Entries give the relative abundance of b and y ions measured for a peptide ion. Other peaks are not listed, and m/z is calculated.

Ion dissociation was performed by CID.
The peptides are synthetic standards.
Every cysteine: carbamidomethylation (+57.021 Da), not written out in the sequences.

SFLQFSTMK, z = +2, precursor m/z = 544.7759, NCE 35
235.108 = 0.38 [b(2)], 278.153 = 0.03 [y(2)], 307.154 = 0.01 [y(5)^2], 348.192 = 0.21 [b(3)], 371.184 = 0.01 [y(6)^2]
379.201 = 0.15 [y(3)], 427.726 = 0.28 [y(7)^2], 466.233 = 0.24 [y(4)], 476.250 = 0.12 [b(4)], 501.260 = 0.14 [y(8)^2]
613.301 = 0.41 [y(5)], 623.319 = 0.14 [b(5)], 710.351 = 0.09 [b(6)], 741.360 = 0.59 [y(6)], 811.398 = 0.03 [b(7)]
854.444 = 1.00 [y(7)], 942.439 = 0.05 [b(8)], 1001.512 = 0.01 [y(8)]

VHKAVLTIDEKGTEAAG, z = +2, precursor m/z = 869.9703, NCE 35
347.156 = 0.01 [y(4)], 365.230 = 0.05 [b(3)], 431.779 = 0.01 [b(8)^2], 436.267 = 0.06 [b(4)], 439.199 = 0.01 [y(9)^2]
448.204 = 0.01 [y(5)], 489.293 = 0.01 [b(9)^2], 495.741 = 0.01 [y(10)^2], 505.225 = 0.02 [y(6)], 535.335 = 0.15 [b(5)]
546.264 = 0.01 [y(11)^2], 602.806 = 0.01 [y(12)^2], 633.320 = 0.05 [y(7)], 646.372 = 0.01 [b(12)^2], 648.419 = 0.23 [b(6)]
652.341 = 0.01 [y(13)^2], 749.467 = 0.12 [b(7)], 751.907 = 0.26 [y(15)^2], 761.417 = 0.15 [b(14)^2], 762.363 = 0.25 [y(8)]
796.936 = 0.41 [b(15)^2], 820.436 = 0.08 [y(16)^2], 832.454 = 1.00 [b(16)^2], 862.551 = 0.10 [b(8)], 877.390 = 0.06 [y(9)]
977.578 = 0.17 [b(9)], 990.474 = 0.10 [y(10)], 1091.521 = 0.20 [y(11)], 1106.620 = 0.05 [b(10)], 1204.606 = 0.17 [y(12)]
1234.715 = 0.05 [b(11)], 1291.737 = 0.01 [b(12)], 1303.674 = 0.08 [y(13)], 1374.711 = 0.12 [y(14)], 1392.785 = 0.02 [b(13)]
1502.806 = 0.06 [y(15)], 1521.827 = 0.01 [b(14)]

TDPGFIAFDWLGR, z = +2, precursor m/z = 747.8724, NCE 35
217.082 = 0.01 [b(2)], 232.140 = 0.01 [y(2)], 314.135 = 0.01 [b(3)], 345.224 = 0.01 [y(3)], 371.156 = 0.01 [b(4)]
397.203 = 0.01 [y(6)^2], 432.722 = 0.01 [y(7)^2], 518.225 = 0.07 [b(5)], 531.304 = 0.03 [y(4)], 562.798 = 0.01 [y(9)^2]
591.309 = 0.01 [y(10)^2], 631.309 = 0.10 [b(6)], 639.835 = 1.00 [y(11)^2], 646.331 = 0.04 [y(5)], 697.349 = 0.01 [y(12)^2]
702.346 = 0.06 [b(7)], 793.399 = 0.08 [y(6)], 849.414 = 0.04 [b(8)], 864.436 = 0.14 [y(7)], 964.441 = 0.02 [b(9)]
977.520 = 0.12 [y(8)], 1124.589 = 0.01 [y(9)], 1150.520 = 0.01 [b(10)], 1181.610 = 0.01 [y(10)], 1263.604 = 0.03 [b(11)]
1278.663 = 0.02 [y(11)], 1320.626 = 0.01 [b(12)]